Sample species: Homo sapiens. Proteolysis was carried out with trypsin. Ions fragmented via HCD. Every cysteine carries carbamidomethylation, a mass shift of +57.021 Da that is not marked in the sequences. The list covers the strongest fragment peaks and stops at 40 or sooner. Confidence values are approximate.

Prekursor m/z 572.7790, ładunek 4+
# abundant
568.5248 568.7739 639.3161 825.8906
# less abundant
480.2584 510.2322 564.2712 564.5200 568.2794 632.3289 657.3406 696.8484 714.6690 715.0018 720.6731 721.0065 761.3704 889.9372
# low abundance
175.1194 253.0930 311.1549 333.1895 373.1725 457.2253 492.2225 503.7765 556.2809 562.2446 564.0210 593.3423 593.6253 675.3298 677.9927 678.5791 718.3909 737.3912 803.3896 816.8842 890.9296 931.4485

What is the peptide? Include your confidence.
1. KEDHKEEEQERQELFASR 0.99

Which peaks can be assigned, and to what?
568.7739 (prec-NH3⁴⁺ 13C), 568.5248 (prec-NH3⁴⁺), 825.8906 (y13²⁺), 639.3161 (y15³⁺), 761.3704 (y12²⁺), 721.0065 (y17³⁺ 13C), 480.2584 (y4), 632.3289 (y10²⁺), 889.9372 (y14²⁺), 696.8484 (y11²⁺), 720.6731 (y17³⁺), 510.2322 (b4), 568.2794 (prec-H2O⁴⁺), 593.3423 (y5), 373.1725 (b3), 175.1194 (y1), 816.8842 (y13-H2O²⁺), 333.1895 (y3), 503.7765 (y8²⁺), 593.6253 (y14³⁺), 311.1549 (b5-NH3²⁺), 492.2225 (b4-H2O), 253.0930 (internal DH)